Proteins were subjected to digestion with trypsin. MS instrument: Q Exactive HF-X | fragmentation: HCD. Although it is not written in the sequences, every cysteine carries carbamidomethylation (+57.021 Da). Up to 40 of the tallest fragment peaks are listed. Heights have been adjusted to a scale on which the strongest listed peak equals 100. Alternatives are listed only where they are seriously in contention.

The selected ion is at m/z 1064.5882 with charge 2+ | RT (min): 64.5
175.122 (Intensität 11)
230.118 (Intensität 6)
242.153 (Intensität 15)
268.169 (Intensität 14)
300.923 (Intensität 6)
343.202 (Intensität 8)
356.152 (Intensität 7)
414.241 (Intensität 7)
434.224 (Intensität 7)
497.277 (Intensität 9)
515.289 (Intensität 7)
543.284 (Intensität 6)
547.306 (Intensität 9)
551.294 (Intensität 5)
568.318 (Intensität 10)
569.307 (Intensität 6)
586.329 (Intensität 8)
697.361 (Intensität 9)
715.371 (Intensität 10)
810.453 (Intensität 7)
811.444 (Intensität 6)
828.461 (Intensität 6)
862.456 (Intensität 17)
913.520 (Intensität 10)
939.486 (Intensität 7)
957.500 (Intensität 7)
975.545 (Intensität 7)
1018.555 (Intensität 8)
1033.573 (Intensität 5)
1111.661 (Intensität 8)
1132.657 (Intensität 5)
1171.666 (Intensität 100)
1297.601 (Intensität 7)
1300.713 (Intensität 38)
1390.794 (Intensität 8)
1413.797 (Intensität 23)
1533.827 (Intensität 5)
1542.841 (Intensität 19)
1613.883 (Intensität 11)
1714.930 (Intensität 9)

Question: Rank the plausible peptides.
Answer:
- ATLQTAELEPVISEVLMQR | near certain, 99%

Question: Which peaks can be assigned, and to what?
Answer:
175.12  y1
434.22  y3
547.31  y4
862.46  y7
975.55  y8
1171.67  y10
1300.71  y11
1413.80  y12
1542.84  y13
1613.88  y14
1714.93  y15
414.24  b4
515.29  b5
586.33  b6
715.37  b7
828.46  b8
957.50  b9
268.17  b3-18
497.28  b5-18
568.32  b6-18
569.31  b6-17
697.36  b7-18
810.45  b8-18
939.49  b9-18
230.12  QT internal
242.15  LQ internal
343.20  TLQ internal

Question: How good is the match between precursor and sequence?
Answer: m/z calculated: 1064.5696. Resulting error: +17.5 ppm.